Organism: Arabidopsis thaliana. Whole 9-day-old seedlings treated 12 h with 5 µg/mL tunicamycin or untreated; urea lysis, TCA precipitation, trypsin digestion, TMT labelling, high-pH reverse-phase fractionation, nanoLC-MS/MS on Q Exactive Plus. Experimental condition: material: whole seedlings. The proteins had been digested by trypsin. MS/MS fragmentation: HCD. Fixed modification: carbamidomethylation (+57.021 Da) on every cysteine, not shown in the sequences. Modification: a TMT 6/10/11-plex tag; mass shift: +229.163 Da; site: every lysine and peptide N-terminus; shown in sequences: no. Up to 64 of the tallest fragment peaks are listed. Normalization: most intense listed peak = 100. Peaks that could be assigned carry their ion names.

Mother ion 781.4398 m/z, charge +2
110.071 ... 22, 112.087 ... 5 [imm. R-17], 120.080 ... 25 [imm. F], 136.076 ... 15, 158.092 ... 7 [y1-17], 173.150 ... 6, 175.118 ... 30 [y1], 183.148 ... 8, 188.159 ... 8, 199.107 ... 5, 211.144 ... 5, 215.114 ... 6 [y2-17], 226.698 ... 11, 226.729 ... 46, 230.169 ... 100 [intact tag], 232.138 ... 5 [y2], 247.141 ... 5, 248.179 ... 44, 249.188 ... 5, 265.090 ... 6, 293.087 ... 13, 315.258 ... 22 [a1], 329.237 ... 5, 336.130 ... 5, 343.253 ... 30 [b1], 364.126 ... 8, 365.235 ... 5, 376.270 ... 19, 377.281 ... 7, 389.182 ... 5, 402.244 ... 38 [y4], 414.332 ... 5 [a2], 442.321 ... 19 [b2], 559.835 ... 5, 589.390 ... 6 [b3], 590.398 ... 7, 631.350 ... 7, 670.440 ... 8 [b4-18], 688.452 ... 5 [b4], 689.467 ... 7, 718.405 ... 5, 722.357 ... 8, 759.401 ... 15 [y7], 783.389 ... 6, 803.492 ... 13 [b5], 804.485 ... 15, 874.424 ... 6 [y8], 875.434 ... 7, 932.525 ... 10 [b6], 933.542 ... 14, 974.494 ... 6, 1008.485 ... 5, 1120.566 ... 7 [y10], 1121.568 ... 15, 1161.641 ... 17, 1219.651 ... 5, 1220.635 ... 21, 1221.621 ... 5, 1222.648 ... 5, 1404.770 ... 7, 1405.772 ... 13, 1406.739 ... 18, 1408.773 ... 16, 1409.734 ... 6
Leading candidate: IVFVDEIDAVGR
Confidence: secure, 99%
Calculated mass: 1560.8714 Da
Explained intensity: 43%
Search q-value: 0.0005
Peptide ends: one end was not made by the enzyme
Order not fixed by the main ion series: I7-D8, A9-V10